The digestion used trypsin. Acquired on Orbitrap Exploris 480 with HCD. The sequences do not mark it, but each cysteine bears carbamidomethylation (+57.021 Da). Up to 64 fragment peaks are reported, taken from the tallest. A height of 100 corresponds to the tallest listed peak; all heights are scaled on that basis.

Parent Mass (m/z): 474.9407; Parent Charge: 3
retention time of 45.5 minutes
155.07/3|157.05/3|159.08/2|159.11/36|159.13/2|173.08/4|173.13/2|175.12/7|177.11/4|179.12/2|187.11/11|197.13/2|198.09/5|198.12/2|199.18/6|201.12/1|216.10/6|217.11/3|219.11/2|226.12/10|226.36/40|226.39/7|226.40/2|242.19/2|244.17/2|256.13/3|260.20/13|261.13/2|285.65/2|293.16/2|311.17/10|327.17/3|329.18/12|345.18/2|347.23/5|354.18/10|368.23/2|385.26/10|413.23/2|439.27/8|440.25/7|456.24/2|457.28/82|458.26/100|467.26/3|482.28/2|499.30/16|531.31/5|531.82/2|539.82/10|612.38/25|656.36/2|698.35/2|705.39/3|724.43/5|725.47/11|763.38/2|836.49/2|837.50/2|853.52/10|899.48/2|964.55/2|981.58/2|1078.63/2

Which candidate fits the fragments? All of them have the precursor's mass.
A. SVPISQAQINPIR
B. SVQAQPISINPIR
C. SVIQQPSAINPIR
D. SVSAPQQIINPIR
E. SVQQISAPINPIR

D, which is SVSAPQQIINPIR. Matched b and y fragment ions: 5 for A, 5 for B, 5 for C, 12 for D and 5 for E.

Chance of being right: 99%
Peak labels: a2 = 159.11, y5 = 612.38, y4 = 499.30, y6 = 725.47, b2 = 187.11, y9 2+ = 539.82, y7 = 853.52, int PQQ = 354.18, y3 = 385.26, y1 = 175.12, y9-NH3 2+ = 531.31, b3-H2O = 256.13, b4-H2O = 327.17, int PQQI = 467.26, y8 = 981.58, y3-NH3 = 368.23, b4 = 345.18, b7 = 698.35, y7-NH3 M+1 = 837.50, y4-NH3 = 482.28, y9 = 1078.63, y7-NH3 = 836.49, y8-NH3 = 964.55